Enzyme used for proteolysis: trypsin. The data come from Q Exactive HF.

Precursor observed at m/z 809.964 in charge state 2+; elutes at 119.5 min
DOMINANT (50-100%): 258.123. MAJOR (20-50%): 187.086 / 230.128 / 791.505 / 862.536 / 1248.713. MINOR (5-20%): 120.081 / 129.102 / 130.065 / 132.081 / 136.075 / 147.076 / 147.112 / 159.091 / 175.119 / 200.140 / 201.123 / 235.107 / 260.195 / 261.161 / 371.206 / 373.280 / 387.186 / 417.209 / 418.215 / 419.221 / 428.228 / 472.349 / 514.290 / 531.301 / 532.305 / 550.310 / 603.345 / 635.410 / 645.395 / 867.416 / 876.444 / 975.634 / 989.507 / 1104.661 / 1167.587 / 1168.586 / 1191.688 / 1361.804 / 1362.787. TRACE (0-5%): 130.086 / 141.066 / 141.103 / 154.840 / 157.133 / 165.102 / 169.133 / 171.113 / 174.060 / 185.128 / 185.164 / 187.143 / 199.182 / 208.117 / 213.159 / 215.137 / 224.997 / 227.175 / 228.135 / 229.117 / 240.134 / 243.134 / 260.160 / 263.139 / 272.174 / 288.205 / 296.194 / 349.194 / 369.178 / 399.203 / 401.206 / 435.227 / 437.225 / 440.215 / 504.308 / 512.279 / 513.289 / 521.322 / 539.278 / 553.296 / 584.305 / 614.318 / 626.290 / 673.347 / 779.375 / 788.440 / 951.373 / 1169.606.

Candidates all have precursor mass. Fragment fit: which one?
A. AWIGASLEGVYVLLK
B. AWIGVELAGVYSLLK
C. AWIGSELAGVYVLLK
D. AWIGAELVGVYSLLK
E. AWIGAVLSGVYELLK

Answer: C

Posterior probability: 0.99
Marked peaks: [(258.12, "b2"), (1248.71, "y12"), (862.54, "y8"), (230.13, "a2"), (791.51, "y7"), (635.41, "y5"), (129.10, "y1-H2O"), (136.08, "imm Y"), (1361.80, "y13"), (147.11, "y1"), (1191.69, "y11"), (373.28, "y3"), (1104.66, "y10"), (159.09, "imm W"), (472.35, "y4"), (387.19, "int. IGSE"), (260.20, "y2"), (371.21, "b3"), (428.23, "b4"), (130.09, "y1-NH3"), (157.13, "int. LA-CO"), (185.13, "int. LA"), (626.29, "b6-H2O"), (263.14, "int. VY"), (185.16, "int. VL-CO"), (228.14, "int. AGV"), (199.18, "int. LL-CO"), (227.18, "int. LL"), (243.13, "int. EL"), (215.14, "int. EL-CO"), (213.16, "int. VL"), (171.11, "int. IG")]